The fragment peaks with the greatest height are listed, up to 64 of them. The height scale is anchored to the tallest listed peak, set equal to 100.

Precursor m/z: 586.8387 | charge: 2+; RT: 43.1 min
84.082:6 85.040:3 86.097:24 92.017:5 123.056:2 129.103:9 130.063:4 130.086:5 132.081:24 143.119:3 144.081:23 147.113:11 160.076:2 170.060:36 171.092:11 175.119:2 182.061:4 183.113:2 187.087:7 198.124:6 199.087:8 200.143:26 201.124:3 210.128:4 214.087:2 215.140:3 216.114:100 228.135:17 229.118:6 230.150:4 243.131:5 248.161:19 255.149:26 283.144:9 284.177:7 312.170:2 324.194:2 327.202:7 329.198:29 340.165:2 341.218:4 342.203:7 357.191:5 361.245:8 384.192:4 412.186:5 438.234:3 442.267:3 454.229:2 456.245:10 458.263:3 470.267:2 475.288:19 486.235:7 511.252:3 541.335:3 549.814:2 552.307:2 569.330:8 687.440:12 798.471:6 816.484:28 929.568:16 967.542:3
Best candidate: [+57.0215]-WLEVINITK
Match probability: 75%
Peak identities: immonium K-NH3 84.082 | immonium L/I 86.097 | y1-H2O 129.103 | y1-NH3 130.086 | y1 147.113 | internal EV-CO 201.124 | internal IT 215.140 | a1 216.114 | internal IN 228.135 | internal EV 229.118 | y2-H2O 230.150 | y2 248.161 | internal LEV-H2O 324.194 | internal VIN 327.202 | a2 329.198 | internal INI 341.218 | internal LEV 342.203 | b2 357.191 | y3 361.245 | internal INIT 442.267 | internal EVIN 456.245 | y4-NH3 458.263 | y4 475.288 | b3 486.235 | y6 687.440 | y7-H2O 798.471 | y7 816.484 | y8 929.568

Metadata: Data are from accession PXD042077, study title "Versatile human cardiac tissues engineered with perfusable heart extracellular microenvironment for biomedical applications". Sample from Sus scrofa domesticus. Conditions of this sample: material: decellularized heart extracellular matrix hydrogel. Peptides were produced with trypsin as the protease. Precursors were fragmented using HCD; instrument: Q Exactive HF.